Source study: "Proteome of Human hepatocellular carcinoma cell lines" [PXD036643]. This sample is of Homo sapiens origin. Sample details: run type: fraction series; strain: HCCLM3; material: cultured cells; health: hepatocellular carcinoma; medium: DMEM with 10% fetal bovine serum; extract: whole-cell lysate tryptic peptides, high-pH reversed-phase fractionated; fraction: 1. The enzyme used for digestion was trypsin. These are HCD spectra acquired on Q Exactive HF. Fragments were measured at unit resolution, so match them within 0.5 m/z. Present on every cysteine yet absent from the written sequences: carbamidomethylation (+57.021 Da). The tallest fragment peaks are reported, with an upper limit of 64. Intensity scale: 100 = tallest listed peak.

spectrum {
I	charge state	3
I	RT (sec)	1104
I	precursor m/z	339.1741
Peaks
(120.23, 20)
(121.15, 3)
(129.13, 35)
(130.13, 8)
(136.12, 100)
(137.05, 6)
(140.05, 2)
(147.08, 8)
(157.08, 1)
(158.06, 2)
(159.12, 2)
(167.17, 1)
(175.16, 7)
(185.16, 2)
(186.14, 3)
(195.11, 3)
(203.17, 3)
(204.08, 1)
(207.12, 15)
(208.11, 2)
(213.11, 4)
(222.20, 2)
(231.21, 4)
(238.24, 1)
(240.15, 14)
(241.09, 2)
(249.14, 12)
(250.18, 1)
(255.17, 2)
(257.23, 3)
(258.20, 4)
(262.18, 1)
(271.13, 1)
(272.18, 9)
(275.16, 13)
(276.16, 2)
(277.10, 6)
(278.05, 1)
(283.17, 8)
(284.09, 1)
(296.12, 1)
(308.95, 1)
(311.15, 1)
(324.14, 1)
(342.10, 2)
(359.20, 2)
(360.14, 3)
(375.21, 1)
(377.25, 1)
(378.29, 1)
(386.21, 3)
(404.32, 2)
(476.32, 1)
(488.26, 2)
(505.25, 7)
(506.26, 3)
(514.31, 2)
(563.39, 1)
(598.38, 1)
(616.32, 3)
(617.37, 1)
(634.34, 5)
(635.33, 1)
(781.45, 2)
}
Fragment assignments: 147.08: y1, 275.16: y2, 404.32: y3, 505.25: y4, 634.34: y5, 781.45: y6, 129.13: y1-H2O, 257.23: y2-H2O, 258.20: y2-NH3, 386.21: y3-H2O, 616.32: y5-H2O, 207.12: a2, 120.23: Imm-F, 136.12: Imm-Y, 506.26: y4 13C, 617.37: y5-H2O 13C, 635.33: y5 13C
Plausible peptides: {"AYFETEKK": "90%"}
Elemental formula: C47H70N10O15 | Bonds covered: 6 of 7 | Neutral mass: 1014.500 Da | Order not shown by the fragments: A1-Y2